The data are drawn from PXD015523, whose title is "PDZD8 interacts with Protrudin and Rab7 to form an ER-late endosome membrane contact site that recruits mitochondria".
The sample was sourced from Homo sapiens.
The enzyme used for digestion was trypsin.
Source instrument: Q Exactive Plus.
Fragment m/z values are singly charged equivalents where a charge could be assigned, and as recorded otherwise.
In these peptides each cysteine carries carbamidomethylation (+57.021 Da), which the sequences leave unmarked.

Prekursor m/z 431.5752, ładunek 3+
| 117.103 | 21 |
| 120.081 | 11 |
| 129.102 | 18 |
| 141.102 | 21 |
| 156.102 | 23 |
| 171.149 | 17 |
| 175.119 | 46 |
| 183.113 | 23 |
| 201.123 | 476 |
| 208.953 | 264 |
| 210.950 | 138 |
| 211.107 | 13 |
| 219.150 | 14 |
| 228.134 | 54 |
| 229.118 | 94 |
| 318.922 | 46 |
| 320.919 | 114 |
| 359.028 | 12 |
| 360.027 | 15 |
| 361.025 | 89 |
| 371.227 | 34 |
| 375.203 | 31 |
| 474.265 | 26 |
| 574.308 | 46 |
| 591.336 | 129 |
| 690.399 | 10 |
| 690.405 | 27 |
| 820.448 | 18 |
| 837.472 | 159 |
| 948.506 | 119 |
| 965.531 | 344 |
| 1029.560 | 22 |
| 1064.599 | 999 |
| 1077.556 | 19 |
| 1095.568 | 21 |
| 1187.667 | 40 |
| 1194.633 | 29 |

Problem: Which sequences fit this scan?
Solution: DIVQFVPYRR (secure)

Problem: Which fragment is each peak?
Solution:
y8: 1064.599
a2: 201.123
y7: 965.531
y6: 837.472
y4: 591.336
y7-NH3: 948.506
b2: 229.118
internal VQ: 228.134
y4-NH3: 574.308
y1: 175.119
internal VQF: 375.203
y5: 690.405
y6-NH3: 820.448
b2-H2O: 211.107
immonium F: 120.081

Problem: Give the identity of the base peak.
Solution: The m/z 1064.599 peak is y8, meaning the last 8 residues (VQFVPYRR), charge 1+.

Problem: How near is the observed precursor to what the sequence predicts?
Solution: Expected m/z 431.5752; deviation +0.1 ppm.

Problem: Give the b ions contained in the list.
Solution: b2.

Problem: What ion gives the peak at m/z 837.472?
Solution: What appears at m/z 837.472 is y6, namely the last 6 residues (FVPYRR), charge 1+.